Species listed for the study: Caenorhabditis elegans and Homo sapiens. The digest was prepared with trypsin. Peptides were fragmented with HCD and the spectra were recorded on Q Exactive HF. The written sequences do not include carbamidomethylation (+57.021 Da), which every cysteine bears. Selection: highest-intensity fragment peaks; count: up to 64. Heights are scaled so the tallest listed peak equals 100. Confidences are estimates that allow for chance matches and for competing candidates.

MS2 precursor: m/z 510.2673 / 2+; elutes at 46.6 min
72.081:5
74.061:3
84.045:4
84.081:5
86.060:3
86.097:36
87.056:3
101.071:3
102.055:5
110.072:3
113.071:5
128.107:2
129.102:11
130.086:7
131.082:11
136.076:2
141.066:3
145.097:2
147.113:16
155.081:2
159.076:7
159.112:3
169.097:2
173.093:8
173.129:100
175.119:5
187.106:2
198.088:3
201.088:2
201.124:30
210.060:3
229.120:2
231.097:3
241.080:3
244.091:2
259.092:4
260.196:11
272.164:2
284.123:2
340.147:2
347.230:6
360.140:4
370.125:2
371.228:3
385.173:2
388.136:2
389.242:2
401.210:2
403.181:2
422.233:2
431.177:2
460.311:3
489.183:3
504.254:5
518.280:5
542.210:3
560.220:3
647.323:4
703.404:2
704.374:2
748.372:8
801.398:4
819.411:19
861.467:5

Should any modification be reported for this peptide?
No, nothing to report.

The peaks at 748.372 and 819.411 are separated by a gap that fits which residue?
The gap comes to 71.039. The residue that fits is alanine (A), residue mass 71.037.

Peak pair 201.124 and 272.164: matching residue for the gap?
The spacing comes out at 71.040. That corresponds to alanine (A), residue mass 71.037.

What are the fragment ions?
ion	m/z
y1+	147.113
y2+	260.196
y3+	389.242
y4+	518.280
y5+	647.323
y6+	748.372
y7+	819.411
b2+	201.124
b3+	272.164
y1-H2O+	129.102
y1-NH3+	130.086
y3-H2O+	371.228
y7-H2O+	801.398
y7-H2O++	401.210
a2+	173.129
internal AT-CO	145.097
internal AT-H2O	155.081
internal AT	173.093
internal TE	231.097
internal EE-H2O	241.080
internal EE	259.092
internal TEE	360.140
internal EEE-H2O	370.125
internal EEE	388.136
internal ATEE	431.177
internal TEEE	489.183
immonium T	74.061
immonium E-H2O	84.045
immonium K-NH3	84.081
immonium L/I	86.097
immonium E	102.055

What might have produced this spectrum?
SLATEEELK
Assignment confidence: 99%

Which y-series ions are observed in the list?
y1, y2, y3, y4, y5, y6 and y7.

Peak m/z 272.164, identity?
The peak at m/z 272.164 belongs to b3+, i.e. the first 3 residues (SLA), charge 1+.

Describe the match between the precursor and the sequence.
Calc. m/z 510.2664, error +1.8 ppm.

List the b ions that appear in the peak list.
b2 and b3.